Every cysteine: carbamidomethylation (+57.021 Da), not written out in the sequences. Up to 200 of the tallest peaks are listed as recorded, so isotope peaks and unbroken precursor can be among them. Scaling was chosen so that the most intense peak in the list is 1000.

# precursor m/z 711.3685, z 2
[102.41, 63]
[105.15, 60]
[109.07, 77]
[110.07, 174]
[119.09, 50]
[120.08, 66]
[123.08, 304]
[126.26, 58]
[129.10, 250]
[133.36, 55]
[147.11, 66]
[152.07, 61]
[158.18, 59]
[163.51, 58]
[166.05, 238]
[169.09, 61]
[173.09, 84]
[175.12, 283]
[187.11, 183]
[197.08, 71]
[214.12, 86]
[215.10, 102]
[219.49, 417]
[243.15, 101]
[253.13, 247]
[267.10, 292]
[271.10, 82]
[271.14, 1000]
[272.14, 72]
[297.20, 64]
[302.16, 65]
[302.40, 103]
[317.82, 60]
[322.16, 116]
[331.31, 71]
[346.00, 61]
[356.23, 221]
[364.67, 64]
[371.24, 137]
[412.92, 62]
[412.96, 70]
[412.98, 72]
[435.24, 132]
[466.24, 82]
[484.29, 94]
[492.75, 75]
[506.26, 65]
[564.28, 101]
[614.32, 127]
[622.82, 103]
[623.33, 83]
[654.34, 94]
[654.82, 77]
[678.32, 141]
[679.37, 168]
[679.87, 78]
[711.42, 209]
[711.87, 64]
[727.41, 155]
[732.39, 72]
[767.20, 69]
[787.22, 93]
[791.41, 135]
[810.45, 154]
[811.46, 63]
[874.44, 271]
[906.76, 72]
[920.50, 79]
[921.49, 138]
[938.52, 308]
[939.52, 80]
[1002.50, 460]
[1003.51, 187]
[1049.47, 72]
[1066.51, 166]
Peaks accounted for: 175.12 (y1), 322.16 (y2), 356.23 (b2), 371.24 (y3-CH4SO), 435.24 (y3), 484.29 (b3), 564.28 (y4), 614.32 (y5-CH4SO), 622.82 (y9-CH4SO^2), 623.33 (y9-CH4SO^2 13C), 654.82 (y9^2), 678.32 (y5), 679.37 (p-CH4SO^2), 679.87 (p-CH4SO^2 13C), 727.41 (y6-CH4SO), 791.41 (y6), 874.44 (y7-CH4SO), 1002.50 (y8-CH4SO), 1003.51 (y8-CH4SO 13C), 1049.47 (y8-NH3), 1066.51 (y8)
Candidate: LK(gg)QM(ox)LNELM(ox)R, probability 99%
Mods: a diglycine remnant of ubiquitin on K2, oxidation on M4 and oxidation on M9; Elemental formula: C58H104N18O19S2; Theoretical neutral mass: 1420.7167 Da; Intensity explained: 33%; Cleavages seen: 9 of 9; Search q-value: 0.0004

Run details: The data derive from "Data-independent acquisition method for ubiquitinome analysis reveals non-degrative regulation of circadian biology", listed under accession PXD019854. The sample was sourced from Homo sapiens. Sample details: strain: U2OS; material: cells; treatment: MG132 (proteasome inhibitor); dose: 10 µM; time: 4 h; medium: DMEM with 10% fetal bovine serum; extract: diGly (K-ε-GG) antibody enrichment; fraction: pool P1. Digestion enzyme: trypsin. Instrument = Q Exactive; fragmentation = HCD.